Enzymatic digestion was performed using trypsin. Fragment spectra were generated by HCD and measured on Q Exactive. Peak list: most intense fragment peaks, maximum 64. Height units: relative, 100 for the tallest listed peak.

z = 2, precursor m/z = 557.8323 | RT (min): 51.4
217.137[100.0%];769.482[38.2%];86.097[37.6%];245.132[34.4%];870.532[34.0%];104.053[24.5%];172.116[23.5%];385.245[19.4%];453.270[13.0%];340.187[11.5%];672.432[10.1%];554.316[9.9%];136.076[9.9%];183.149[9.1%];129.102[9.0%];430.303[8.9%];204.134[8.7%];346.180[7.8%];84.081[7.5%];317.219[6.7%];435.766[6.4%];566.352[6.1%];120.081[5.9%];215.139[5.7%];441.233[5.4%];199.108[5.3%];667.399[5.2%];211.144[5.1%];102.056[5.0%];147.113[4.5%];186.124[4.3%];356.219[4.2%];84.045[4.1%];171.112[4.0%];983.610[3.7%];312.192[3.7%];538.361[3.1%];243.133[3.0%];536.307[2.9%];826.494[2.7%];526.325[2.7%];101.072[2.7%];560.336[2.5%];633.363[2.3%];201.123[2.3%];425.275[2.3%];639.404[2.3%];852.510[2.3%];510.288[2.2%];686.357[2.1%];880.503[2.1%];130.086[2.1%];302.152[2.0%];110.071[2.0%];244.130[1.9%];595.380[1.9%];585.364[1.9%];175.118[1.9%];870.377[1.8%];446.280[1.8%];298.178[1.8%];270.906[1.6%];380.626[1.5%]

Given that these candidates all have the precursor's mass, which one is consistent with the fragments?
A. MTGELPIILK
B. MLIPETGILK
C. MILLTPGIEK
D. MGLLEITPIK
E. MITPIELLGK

Candidate E: MITPIELLGK.

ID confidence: very strong
Peak assignments: 84.045 is E-H2O immonium, 84.081 is K-NH3 immonium, 86.097 is L/I immonium, 102.056 is E immonium, 104.053 is M immonium, 129.102 is y1-H2O, 130.086 is y1-NH3, 147.113 is y1, 171.112 is int. LG, 183.149 is int. PI-CO, 186.124 is y2-H2O, 199.108 is int. TP, 204.134 is y2, 211.144 is int. PI, 215.139 is int. IT, 217.137 is a2, 243.133 is int. IE, 245.132 is b2, 312.192 is int. ITP, 317.219 is y3, 340.187 is int. PIE, 346.180 is b3, 356.219 is int. IEL, 385.245 is y7(2+), 425.275 is int. ITPI, 430.303 is y4, 435.766 is y8(2+), 441.233 is int. TPIE, 453.270 is int. PIEL, 566.352 is int. PIELL, 672.432 is y6, 769.482 is y7, 870.532 is y8, 983.610 is y9